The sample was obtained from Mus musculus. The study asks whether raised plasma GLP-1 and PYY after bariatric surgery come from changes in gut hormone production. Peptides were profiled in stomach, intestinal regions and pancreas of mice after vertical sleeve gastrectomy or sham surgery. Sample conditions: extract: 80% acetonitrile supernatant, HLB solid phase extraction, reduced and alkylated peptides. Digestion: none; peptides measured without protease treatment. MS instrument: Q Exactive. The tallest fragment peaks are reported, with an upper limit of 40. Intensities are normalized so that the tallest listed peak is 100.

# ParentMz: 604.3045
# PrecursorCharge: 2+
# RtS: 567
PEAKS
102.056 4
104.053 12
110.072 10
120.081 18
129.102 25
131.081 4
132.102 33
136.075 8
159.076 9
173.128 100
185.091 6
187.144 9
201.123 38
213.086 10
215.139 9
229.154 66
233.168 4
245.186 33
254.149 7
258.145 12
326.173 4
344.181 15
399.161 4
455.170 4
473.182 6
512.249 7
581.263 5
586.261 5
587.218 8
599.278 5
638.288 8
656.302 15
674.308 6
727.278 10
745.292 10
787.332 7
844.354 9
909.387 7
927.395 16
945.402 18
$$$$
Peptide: SLGGGTGSGMGTLL
Certainty: 0.90
Mods: none
Molecular formula: C49H86N14O19S
Calculated mass: 1206.5914 Da
Intensity explained: 56%
Cleavages seen: 5 of 13
Observed mass: 1206.594 Da
Stretches of unproven order: S1-L2, G4-G9, M10-T12
Labelled peaks:
104.05: imm(M)
131.08: int(GT-28)
132.10: y1
159.08: int(GT)
173.13: a2
187.14: int(TL-28)
201.12: b2
215.14: int(TL)
245.19: y2
258.15: b3
512.25: b7-18
599.28: b8-18
656.30: b9-18
674.31: b9
787.33: b10-18
844.35: b11-18
945.40: b12-18